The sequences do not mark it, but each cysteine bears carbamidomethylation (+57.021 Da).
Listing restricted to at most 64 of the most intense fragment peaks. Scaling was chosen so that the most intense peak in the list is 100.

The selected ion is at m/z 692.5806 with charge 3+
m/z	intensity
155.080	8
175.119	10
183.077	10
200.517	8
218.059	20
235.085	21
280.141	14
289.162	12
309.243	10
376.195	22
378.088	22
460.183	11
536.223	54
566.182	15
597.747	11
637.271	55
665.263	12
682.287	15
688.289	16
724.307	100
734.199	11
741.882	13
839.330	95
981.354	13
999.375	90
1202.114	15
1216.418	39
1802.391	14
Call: EAGGNDGVCGCCDSTCSNR (firm, 99%)
Modified residues: only the fixed ones
Molecular formula: C73H118N28O35S4
Calculated monoisotopic mass: 2074.7197 Da
Cleavages seen: 9 of 18
Observed mass: 2074.720 Da
Residues whose order the peaks leave open: E1-C9, G10-C11
Assignments:
  175.12 y1
  289.16 y2
  376.20 y3
  536.22 y4
  637.27 y5
  724.31 y6
  839.33 y7
  999.38 y8
  1216.42 y10
  981.35 y8-H2O
  183.08 b2-H2O
  682.29 b8-H2O
  218.06 internal-CG
  378.09 internal-CGC

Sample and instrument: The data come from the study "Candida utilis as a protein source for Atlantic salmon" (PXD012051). Species sampled: Salmo salar. Sample conditions: material: blood plasma. enzyme=trypsin. Acquisition instrument: Q Exactive.